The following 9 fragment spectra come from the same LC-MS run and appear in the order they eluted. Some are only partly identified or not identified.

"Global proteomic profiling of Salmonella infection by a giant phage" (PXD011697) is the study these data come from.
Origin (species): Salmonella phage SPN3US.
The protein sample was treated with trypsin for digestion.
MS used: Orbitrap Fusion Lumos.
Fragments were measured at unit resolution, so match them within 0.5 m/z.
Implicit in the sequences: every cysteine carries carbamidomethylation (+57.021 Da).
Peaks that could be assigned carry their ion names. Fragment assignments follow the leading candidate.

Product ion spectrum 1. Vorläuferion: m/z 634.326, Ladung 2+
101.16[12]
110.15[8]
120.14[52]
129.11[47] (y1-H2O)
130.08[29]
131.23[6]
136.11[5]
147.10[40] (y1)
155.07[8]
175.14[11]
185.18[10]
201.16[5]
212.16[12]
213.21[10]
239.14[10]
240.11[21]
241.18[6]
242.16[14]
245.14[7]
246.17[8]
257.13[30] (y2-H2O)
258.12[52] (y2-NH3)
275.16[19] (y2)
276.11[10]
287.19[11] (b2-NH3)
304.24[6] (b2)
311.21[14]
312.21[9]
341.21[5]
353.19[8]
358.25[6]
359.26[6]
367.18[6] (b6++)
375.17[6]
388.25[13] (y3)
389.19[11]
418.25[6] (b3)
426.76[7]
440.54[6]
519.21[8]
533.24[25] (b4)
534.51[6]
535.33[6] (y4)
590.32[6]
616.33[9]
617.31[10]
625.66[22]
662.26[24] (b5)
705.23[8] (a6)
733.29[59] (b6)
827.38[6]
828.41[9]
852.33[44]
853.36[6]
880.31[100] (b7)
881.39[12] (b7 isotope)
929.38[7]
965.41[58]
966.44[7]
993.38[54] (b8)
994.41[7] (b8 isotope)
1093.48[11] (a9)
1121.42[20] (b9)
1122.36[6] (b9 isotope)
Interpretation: FRNDEAFLQK
Certainty: 99%
Chemical formula: C57H86N16O17
Calculated monoisotopic mass: 1266.6357 Da

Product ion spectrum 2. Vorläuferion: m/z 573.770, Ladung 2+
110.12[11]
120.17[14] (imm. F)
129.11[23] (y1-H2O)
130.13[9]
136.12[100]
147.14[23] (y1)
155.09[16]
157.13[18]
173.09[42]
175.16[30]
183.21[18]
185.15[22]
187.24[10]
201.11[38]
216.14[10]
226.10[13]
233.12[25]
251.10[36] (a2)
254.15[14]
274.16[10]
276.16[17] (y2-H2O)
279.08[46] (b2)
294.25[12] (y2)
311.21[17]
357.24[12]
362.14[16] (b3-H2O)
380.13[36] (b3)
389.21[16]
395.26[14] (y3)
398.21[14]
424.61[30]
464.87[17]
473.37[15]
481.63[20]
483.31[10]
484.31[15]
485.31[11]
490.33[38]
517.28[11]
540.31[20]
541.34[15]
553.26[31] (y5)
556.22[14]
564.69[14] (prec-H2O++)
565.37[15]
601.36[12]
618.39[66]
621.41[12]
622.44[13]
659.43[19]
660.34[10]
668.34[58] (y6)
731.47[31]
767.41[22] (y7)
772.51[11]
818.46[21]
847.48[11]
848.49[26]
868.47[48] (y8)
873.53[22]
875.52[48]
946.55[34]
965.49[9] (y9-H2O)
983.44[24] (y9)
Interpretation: YDTVDGTTFK
Certainty: 99%
Chemical formula: C51H75N11O19
Calculated monoisotopic mass: 1145.5241 Da
Protein: Putative DNA-directed RNA polymerase beta subunit 5 (SPN3US_0241, G5DEY4)

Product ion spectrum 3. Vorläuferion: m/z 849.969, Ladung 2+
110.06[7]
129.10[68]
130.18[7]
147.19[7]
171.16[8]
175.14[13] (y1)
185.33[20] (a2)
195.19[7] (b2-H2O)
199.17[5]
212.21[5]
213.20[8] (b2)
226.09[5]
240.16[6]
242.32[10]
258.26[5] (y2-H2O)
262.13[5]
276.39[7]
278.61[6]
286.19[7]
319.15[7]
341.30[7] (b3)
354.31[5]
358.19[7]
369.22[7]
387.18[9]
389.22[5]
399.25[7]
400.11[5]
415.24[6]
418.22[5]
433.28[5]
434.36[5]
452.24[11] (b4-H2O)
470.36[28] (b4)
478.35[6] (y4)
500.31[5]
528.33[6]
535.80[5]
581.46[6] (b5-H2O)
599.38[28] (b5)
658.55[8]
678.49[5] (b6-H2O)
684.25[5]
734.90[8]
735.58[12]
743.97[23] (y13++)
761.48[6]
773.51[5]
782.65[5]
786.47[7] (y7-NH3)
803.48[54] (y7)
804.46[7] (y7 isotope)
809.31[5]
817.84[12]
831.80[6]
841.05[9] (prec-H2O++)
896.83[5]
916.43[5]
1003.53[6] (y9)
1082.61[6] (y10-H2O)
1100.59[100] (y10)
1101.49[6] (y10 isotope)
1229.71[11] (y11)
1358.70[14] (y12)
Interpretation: VLKEEPSIPVETTTR
Certainty: 99%
Chemical formula: C74H127N19O26
Calculated monoisotopic mass: 1697.9200 Da
Protein: Putative GCN5-related N-acetyltransferase (SPN3US_0104, G5DEJ7)

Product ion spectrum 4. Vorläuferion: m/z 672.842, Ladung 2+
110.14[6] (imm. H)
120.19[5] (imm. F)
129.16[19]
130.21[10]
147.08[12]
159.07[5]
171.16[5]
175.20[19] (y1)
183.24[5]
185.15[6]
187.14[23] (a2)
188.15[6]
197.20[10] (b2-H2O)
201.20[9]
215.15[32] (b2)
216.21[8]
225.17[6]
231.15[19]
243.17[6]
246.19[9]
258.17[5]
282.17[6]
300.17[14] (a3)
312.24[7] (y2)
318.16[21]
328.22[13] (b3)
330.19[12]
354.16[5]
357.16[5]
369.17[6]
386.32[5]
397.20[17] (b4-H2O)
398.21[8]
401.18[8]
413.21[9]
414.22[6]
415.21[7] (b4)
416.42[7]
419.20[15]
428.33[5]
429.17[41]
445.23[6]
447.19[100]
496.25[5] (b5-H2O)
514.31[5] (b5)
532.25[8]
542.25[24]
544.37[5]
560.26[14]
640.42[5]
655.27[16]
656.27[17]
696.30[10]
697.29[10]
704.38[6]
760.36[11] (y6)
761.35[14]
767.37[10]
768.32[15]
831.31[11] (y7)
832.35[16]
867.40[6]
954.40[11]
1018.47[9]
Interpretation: DVLSVAGPFM[Oxidation]HR
Certainty: 99%
Chemical formula: C59H93N17O17S
Calculated monoisotopic mass: 1343.6656 Da

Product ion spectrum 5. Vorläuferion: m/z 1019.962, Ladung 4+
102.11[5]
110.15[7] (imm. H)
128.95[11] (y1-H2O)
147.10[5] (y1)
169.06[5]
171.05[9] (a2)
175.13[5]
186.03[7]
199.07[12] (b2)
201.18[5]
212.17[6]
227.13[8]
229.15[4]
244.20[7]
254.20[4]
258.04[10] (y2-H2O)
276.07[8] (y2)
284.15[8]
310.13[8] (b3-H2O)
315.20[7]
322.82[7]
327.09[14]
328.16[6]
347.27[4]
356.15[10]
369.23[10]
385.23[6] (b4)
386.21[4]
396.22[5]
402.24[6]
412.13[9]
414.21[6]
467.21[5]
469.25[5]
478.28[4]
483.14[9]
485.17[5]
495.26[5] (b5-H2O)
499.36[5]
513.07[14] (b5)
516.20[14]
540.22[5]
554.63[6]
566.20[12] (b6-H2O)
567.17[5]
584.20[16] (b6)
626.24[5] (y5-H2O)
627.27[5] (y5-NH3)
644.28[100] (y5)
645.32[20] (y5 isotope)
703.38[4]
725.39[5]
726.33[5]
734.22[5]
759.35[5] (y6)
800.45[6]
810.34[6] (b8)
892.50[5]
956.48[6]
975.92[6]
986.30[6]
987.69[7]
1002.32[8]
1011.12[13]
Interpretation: TPEGQAPEEIIM[Oxidation]DQHEEVEAVEPNDSAEQVDPRDEK
Certainty: 90%
Chemical formula: C168H262N46O70S
Calculated monoisotopic mass: 4075.8077 Da

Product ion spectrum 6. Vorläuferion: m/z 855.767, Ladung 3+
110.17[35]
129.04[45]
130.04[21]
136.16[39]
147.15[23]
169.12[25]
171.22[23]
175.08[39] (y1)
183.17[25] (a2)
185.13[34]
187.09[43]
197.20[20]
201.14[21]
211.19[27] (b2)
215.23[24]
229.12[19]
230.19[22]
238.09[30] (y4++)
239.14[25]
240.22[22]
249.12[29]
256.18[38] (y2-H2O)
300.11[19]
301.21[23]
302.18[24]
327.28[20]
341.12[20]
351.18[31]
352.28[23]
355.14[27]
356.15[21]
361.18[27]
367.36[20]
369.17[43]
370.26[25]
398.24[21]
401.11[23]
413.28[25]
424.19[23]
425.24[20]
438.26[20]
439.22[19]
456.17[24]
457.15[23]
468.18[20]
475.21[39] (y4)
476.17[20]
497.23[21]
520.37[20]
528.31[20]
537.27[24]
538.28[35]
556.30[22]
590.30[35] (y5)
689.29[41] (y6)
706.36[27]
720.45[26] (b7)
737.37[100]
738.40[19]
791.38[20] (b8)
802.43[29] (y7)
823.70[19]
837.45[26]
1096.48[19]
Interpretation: LPPDTPVAAQTSIGDNGEIVDSNVR
Certainty: 90%
Chemical formula: C108H177N31O41
Calculated monoisotopic mass: 2564.2718 Da

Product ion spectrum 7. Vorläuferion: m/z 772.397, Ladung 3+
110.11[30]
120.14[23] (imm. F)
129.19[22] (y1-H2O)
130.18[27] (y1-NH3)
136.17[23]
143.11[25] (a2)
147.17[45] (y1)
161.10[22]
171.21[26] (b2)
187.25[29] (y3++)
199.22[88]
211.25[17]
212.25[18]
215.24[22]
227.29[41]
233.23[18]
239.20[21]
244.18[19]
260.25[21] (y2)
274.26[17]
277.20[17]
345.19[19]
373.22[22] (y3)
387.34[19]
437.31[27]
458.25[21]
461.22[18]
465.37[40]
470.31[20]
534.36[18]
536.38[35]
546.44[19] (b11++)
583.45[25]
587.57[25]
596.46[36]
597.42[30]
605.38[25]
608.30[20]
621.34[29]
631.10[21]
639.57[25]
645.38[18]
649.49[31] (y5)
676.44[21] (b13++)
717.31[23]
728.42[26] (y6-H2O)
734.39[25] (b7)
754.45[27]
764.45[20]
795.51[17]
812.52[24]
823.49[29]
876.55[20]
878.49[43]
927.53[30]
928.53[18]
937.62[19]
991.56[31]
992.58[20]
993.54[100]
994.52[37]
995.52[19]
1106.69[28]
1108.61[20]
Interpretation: LGLSFTDATGKM[Oxidation]LSMPEM[Oxidation]LIK
Certainty: 40%
Not ruled out: LGLSFTDATGKMLSM[Oxidation]PEM[Oxidation]LIK (confidence 40%); LGLSFTDATGKM[Oxidation]LSM[Oxidation]PEMLIK (confidence 10%)
The peaks do not settle the modification site.

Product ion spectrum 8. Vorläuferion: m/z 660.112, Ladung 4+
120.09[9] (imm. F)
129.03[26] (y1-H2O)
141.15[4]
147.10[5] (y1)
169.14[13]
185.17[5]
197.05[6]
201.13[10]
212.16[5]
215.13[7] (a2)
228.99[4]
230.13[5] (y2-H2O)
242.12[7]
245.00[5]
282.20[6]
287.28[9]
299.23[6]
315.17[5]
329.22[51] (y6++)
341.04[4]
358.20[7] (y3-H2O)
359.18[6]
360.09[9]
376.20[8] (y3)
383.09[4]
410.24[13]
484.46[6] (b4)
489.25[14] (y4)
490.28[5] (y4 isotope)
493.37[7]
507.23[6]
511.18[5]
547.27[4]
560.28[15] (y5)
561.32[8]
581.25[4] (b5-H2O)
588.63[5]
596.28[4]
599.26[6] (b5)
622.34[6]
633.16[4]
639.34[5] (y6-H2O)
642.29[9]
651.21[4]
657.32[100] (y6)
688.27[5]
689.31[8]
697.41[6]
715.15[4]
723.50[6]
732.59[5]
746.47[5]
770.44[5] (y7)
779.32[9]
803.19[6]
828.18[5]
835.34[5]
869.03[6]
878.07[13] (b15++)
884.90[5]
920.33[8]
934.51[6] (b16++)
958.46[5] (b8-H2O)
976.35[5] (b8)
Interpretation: ELKLDYTLKPM[Oxidation]DFSGIIPALQTK
Certainty: 99%
Chemical formula: C121H197N27O36S
Calculated monoisotopic mass: 2636.4135 Da

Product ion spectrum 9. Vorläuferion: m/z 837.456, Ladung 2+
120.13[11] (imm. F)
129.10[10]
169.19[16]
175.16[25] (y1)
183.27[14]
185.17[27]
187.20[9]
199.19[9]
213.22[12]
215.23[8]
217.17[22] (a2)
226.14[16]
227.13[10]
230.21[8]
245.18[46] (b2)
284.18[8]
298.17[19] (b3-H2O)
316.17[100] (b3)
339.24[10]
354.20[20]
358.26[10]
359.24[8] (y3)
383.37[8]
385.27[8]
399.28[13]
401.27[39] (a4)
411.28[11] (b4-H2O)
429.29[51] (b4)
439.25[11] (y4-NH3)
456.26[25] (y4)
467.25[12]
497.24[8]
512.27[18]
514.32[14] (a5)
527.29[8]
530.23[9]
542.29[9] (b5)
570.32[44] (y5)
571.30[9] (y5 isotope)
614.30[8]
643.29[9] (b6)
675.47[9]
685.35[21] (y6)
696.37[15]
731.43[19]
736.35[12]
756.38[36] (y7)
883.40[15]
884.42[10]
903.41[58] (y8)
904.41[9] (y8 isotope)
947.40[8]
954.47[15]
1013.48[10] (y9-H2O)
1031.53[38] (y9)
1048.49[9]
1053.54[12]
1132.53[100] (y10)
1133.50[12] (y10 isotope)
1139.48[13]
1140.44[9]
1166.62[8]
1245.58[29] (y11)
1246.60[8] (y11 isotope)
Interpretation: LMALITQFADNPALR
Certainty: 99%
Chemical formula: C75H124N20O21S
Calculated monoisotopic mass: 1672.8971 Da